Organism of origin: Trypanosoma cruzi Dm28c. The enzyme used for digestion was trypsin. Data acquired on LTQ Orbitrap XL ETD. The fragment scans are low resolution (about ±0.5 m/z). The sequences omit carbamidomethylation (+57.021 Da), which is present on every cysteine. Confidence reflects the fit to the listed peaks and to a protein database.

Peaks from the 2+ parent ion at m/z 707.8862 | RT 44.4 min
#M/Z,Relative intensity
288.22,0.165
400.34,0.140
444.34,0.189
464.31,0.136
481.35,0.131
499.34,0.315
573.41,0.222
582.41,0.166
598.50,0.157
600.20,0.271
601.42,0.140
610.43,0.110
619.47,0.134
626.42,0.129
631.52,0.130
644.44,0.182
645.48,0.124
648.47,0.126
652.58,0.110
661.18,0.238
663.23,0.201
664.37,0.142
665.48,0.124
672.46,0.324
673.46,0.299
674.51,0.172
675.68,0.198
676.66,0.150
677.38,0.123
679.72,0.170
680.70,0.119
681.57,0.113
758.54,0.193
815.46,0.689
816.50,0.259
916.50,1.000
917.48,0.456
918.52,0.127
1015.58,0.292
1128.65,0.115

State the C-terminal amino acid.
R, arginine.

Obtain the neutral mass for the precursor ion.
With 1.00728 as the proton mass, (m/z − 1.00728) × 2 = 1413.758 Da.

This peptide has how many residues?
Residue count: 14.

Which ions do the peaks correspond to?
ion	m/z
y(9)	916.50
y(8)	815.46
y(9) isotope	917.48
b(5)	499.34
y(10)	1015.58
y(8) isotope	816.50
y(5)	573.41
y(7)	758.54
y(4)	444.34
y(6)	644.44
b(6)-H2O	582.41
y(2)	288.22
b(4)	400.34
b(5)-H2O	481.35
y(6)-H2O	626.42
y(11)	1128.65

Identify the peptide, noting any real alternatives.
1. GTQLVTGNAEGVLR (confidence 99%)

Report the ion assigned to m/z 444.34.
The signal at m/z 444.34 is annotated y(4): the last 4 residues (GVLR), charge 1+.

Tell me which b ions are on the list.
b4 and b5.

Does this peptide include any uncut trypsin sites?
There are none.